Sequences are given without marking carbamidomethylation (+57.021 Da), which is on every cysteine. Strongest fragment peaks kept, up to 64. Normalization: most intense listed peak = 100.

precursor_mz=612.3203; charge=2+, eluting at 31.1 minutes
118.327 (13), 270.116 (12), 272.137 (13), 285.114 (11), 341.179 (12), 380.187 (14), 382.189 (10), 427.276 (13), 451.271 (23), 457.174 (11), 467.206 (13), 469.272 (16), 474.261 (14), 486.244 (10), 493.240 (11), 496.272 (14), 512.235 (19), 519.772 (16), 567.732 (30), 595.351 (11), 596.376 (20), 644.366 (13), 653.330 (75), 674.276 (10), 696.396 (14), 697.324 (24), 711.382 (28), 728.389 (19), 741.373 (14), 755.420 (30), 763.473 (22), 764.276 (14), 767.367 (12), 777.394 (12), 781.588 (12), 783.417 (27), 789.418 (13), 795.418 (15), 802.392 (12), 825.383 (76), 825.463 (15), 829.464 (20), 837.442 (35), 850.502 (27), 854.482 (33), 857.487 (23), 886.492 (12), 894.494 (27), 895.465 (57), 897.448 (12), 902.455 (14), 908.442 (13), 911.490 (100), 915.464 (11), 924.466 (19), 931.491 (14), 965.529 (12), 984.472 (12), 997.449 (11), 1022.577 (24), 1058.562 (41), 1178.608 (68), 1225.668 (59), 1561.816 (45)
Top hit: SNGALKPSVGFF
Confidence: very high, 99%
Competing matches: none close
Molecular formula: C57H86N14O16 | Error: -7.0 ppm | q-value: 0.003 | Source protein: Glucose-methanol-choline oxidoreductase N-terminal domain-containing protein (PDIGIT_LOCUS13166, A0A9W4UQ24) | Position in protein: 177-188 | Organism: Periconia digitata | Specificity: one end was not made by the enzyme
Annotation: 911.49 (b10); 653.33 (y6); 1058.56 (b11); 837.44 (b9-NH3); 854.48 (b9); 894.49 (y8); 1022.58 (y10); 965.53 (y9); 341.18 (internal-PSVG)

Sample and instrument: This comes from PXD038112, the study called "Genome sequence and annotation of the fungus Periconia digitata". The origin of the sample is Periconia digitata. The sample: strain: Y3 (CNCM I-4278); material: mycelium. The peptides result from digestion with trypsin. The instrument used was timsTOF Pro.